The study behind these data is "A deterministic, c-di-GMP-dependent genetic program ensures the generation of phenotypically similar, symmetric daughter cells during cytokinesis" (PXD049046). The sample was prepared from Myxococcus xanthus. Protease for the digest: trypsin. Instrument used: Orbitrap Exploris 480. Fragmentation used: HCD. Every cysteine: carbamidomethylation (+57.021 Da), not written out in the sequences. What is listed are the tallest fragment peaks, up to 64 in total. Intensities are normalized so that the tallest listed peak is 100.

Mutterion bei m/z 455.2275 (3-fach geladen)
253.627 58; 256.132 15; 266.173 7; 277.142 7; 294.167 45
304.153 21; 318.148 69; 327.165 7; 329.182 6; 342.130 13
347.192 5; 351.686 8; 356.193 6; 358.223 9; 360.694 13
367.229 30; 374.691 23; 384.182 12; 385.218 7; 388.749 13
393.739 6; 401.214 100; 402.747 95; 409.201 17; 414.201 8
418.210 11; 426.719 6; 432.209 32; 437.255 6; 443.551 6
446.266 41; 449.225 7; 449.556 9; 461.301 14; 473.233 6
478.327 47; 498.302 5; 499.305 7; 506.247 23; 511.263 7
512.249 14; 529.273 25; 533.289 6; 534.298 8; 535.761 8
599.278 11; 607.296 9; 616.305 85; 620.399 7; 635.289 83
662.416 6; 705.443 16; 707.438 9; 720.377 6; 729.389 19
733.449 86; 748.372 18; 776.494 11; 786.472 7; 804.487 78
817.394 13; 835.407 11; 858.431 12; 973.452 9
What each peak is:
mz,ion
253.627,b4++
256.132,y4-H2O++
266.173,a2
277.142,b2-NH3
294.167,b2
318.148,b5++
329.182,LSQ internal
342.130,PDE internal
356.193,y6-H2O++
374.691,b6++
401.214,y3
409.201,b7-H2O++
418.210,b7++
449.225,precursor-H2O+++
449.556,precursor-NH3+++
473.233,b8-H2O++
506.247,b4
511.263,y4-H2O
512.249,y4-NH3
529.273,y4
535.761,y9++
599.278,y5-NH3
607.296,a5
616.305,y5
635.289,b5
720.377,a6
729.389,y6
748.372,b6
817.394,b7-H2O
835.407,b7
858.431,y7
973.452,y8
ID: RHPDELSQPER - 0.99
PTMs: none; Formula: C56H90N20O20; Mass error: -2.5 ppm; Backbone bonds with an ion: 7 of 10; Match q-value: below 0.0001; Protein: Transcription termination/antitermination protein NusA (nusA, A0AAE6KRH6); Protein positions: 468-478; Precursor neutral mass: 1362.661 Da; Order not fixed by the main ion series: R1-H2, P9-R11
Likely co-fragmented peptide: KQQLAEESVEAK, charge 3, m/z 453.91; its peaks: y3 347.192, b3 385.218, b4 498.302, y5 533.289